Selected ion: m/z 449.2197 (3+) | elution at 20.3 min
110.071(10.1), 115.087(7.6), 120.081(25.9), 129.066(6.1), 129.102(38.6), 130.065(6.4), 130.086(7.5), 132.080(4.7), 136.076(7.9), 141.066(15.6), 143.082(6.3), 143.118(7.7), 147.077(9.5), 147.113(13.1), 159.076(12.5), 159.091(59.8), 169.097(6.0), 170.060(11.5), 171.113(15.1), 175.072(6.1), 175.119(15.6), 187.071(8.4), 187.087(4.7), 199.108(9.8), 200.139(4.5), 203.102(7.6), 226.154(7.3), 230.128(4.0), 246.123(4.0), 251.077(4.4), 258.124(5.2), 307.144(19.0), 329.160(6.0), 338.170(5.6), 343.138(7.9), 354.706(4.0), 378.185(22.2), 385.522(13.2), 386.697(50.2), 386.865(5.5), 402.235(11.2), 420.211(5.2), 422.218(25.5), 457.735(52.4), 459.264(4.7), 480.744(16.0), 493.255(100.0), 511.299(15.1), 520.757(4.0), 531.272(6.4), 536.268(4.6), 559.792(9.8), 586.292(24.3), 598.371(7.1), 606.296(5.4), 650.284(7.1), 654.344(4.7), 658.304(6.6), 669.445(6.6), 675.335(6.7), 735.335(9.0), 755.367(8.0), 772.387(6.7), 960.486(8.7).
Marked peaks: y1 +R (175.119), y5 (675.335), y5 2+ (338.170), y6 +P (772.387), y6 2+ (386.697), y7 2+ +A (422.218), y8 2+ +A (457.735), y9 2+ +A (493.255), y10 2+ +W (586.292), y11 3+ +S (420.211), b2 +SS (175.072), y5-NH3 (658.304), y6-NH3 (755.367), y6-NH3 2+ (378.185), b3-H2O (343.138), a2 (147.077), int. AA-CO (115.087), int. AA (143.082), int. AP (169.097), int. WA-CO (230.128), int. WA (258.124), int. WAA (329.160), imm W (159.091)
What it could be:
1. SSWAAAPPC[Carbamidomethyl]SRR (confidence 0.99)
Modified residues: carbamidomethylation on C9
Error: +1.2 ppm
Explained intensity: 53%
Bonds covered: 8 of 11
Observed mass: 1344.637 Da

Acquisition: Recorded for this sample: run type: standard. Fragment ions were generated by HCD. The sample consists of synthetic peptides.